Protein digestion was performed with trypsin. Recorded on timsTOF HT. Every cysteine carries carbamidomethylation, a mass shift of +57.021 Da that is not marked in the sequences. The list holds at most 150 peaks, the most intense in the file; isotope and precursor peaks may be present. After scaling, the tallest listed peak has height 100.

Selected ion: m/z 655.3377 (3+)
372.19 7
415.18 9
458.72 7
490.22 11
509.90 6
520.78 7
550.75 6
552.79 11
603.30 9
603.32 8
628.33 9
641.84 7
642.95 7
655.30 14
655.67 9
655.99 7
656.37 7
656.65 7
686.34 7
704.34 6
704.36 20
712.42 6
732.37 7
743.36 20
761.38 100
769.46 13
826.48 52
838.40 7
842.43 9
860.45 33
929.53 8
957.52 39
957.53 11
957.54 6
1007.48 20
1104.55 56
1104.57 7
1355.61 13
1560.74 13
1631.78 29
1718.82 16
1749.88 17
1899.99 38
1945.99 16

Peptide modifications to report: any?
Yes. To report: oxidation on M10.

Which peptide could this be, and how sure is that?
TIVRGELGMM[Oxidation]VGTLEEGR - confident

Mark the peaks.
- y7-H2O++, 372.19
- y4, 490.22
- y6-H2O, 686.34
- y6, 704.36
- y7-H2O, 743.36
- y7, 761.38
- b7, 769.46
- b8, 826.48
- y8-H2O, 842.43
- y8, 860.45
- a9, 929.53
- b9, 957.52
- y9, 1007.48
- b10, 1104.55
- y16, 1749.88